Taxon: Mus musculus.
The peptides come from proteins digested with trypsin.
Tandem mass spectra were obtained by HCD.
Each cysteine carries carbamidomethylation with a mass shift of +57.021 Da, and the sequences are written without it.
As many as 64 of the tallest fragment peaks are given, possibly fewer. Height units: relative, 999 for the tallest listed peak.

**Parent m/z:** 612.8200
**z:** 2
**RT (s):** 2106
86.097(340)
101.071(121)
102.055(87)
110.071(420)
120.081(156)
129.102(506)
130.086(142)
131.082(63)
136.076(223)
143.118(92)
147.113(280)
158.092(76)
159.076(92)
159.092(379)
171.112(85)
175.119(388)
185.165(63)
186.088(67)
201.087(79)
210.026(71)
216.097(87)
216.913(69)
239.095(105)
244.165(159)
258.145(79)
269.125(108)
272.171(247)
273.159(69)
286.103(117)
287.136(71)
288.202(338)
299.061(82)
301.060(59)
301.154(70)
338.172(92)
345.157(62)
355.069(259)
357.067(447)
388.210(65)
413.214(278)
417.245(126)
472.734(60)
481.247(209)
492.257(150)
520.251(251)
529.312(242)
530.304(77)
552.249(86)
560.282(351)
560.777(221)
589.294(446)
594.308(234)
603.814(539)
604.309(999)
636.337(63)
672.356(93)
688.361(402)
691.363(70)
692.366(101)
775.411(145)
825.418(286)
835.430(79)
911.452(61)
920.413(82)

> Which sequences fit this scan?
QGTLHVGDEIR
Chance of being right: 99%
Close rivals: none

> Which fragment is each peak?
175.12 y1; 288.20 y2; 417.25 y3; 589.29 y5; 688.36 y6; 825.42 y7; 413.21 y7(2+); 186.09 b2; 287.14 b3; 269.13 b3-H2O; 520.25 b5-NH3; 920.41 b9-NH3; 101.07 a1; 158.09 a2; 603.81 p-H2O(2+); 604.31 p-NH3(2+); 131.08 internal GT-CO; 159.08 internal GT; 86.10 imm(L/I); 102.06 imm(E); 110.07 imm(H)

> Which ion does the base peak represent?
m/z 604.309 is p-NH3(2+): the whole peptide after loss of ammonia.

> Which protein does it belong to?
Peripheral plasma membrane protein CASK (Cask, O70589), residues 527 to 537.

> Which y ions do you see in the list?
y1, y2, y3, y5, y6 and y7.